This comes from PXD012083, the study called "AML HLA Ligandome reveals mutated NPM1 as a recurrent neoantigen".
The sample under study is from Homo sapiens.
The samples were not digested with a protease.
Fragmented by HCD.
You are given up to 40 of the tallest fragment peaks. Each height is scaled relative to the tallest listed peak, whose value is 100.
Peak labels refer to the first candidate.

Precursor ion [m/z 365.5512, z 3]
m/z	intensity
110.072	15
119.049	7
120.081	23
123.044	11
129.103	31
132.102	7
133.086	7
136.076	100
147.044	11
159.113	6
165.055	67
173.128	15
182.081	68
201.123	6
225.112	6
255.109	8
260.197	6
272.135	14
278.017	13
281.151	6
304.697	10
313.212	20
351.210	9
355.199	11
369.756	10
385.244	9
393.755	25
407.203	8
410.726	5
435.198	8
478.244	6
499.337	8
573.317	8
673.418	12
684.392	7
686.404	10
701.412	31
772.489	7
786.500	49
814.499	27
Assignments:
- 182.081: y1
- 281.151: y2
- 499.337: b4
- 701.412: b6
- 351.210: b6²⁺
- 814.499: b7
- 684.392: b6-NH3
- 673.418: a6
- 786.500: a7
- 136.076: immonium Y
Assignment: KTLRAMLVY
Match confidence: 99%
Alternatives: nothing close
Elemental formula: C50H87N13O12S
Calculated mass: 1093.6318 Da
Precursor error: -0.0 ppm
Intensity explained: 45%
Bonds covered: 4 of 8
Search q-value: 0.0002
Source protein: Mitogen-activated protein kinase kinase kinase 1 (MAP3K1, Q13233)
Measured neutral mass: 1093.632 Da